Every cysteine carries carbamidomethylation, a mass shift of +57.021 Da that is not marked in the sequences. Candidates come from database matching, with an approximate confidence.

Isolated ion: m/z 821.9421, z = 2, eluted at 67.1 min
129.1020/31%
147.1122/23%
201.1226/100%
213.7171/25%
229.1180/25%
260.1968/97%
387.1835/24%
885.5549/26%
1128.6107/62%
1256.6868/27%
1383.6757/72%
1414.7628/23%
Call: DLGTQENNIRLELK
Conf.: 90%
Modified residues: none
Chemical formula: C69H119N21O25
Precursor mass error: +0.6 ppm
Explained intensity: 84%
Bonds covered: 5 of 13
Protein: DNA-directed RNA polymerase subunit beta' (rpoC, A0AAJ5VCT3)
Observed mass: 1641.870 Da
Residues the ladder does not order: D1-L2, G3-T4, Q5-N7, N8-E12
Identified fragments: 129.10 = y1-H2O | 147.11 = y1 | 201.12 = a2 | 229.12 = b2 | 260.20 = y2 | 387.18 = b4 | 885.55 = y7 | 1256.69 = y10 | 1383.68 = b12 | 1414.76 = y12

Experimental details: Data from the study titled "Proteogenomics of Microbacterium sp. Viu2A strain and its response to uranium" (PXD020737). The biological material was derived from Microbacterium sp. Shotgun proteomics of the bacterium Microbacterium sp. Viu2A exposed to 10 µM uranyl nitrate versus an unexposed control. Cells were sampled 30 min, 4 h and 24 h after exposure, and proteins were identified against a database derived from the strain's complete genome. Recorded for this sample: strain: Viu2A. Digestion protease: trypsin. Instrument used: Q Exactive HF.